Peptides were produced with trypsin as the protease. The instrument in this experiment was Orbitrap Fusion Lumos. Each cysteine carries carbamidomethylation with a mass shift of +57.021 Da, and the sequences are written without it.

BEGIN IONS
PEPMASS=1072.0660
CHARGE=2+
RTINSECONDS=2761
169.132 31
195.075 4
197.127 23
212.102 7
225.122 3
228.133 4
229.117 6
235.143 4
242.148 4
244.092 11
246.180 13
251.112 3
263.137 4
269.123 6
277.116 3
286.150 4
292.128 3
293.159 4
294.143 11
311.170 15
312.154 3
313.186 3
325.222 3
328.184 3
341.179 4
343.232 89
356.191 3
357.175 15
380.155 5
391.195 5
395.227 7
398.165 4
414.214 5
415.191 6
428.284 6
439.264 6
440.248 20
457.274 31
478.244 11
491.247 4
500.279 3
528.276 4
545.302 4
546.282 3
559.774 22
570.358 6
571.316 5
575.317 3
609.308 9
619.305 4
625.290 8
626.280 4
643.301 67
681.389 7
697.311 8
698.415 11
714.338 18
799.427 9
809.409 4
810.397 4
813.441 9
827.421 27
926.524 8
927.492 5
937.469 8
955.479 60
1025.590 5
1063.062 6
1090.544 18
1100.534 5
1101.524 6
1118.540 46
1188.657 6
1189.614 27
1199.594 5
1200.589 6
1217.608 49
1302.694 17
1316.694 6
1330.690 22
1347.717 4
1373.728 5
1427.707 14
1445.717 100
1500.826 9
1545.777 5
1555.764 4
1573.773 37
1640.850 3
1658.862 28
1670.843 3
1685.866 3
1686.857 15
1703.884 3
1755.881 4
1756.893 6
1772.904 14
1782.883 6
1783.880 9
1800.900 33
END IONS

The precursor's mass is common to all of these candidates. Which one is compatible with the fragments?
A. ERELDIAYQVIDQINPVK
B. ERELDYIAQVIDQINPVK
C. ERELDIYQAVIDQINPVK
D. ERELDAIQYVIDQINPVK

Answer: D (ERELDAIQYVIDQINPVK). Count the b and y ions that match: 23 for A, 22 for B, 22 for C and 26 for D.

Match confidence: 0.99
What each peak is:
- 169.132: internal PV-CO
- 197.127: internal PV
- 212.102: internal NP
- 228.133: internal IN
- 229.117: internal LD
- 235.143: internal YV-CO
- 242.148: internal IQ
- 244.092: internal DQ
- 246.180: y2
- 263.137: internal YV
- 269.123: b2-NH3
- 286.150: b2
- 292.128: internal QY
- 311.170: internal NPV
- 313.186: internal AIQ
- 325.222: y3-H2O
- 328.184: internal VID
- 343.232: y3
- 356.191: internal QIN
- 357.175: internal IDQ
- 391.195: internal QYV
- 398.165: b3-NH3
- 415.191: b3
- 439.264: y4-H2O
- 440.248: y4-NH3
- 457.274: y4
- 491.247: internal YVID
- 500.279: a4
- 528.276: b4
- 559.774: b9 2+
- 570.358: y5
- 609.308: b10 2+
- 625.290: b5-H2O
- 626.280: b5-NH3
- 643.301: b5
- 681.389: y6-NH3
- 697.311: b6-NH3
- 698.415: y6
- 714.338: b6
- 799.427: y14-H2O 2+
- 809.409: b7-H2O
- 810.397: b7-NH3
- 813.441: y7
- 827.421: b7
- 926.524: y8
- 937.469: b8-H2O
- 955.479: b8
- 1025.590: y9
- 1063.062: prec-H2O 2+
- 1090.544: a9
- 1100.534: b9-H2O
- 1101.524: b9-NH3
- 1118.540: b9
- 1188.657: y10
- 1189.614: a10
- 1199.594: b10-H2O
- 1200.589: b10-NH3
- 1217.608: b10
- 1302.694: a11
- 1330.690: b11
- 1427.707: b12-H2O
- 1445.717: b12
- 1500.826: y13
- 1545.777: a13
- 1555.764: b13-H2O
- 1573.773: b13
- 1658.862: a14
- 1686.857: b14
- 1772.904: a15
- 1782.883: b15-H2O
- 1783.880: b15-NH3
- 1800.900: b15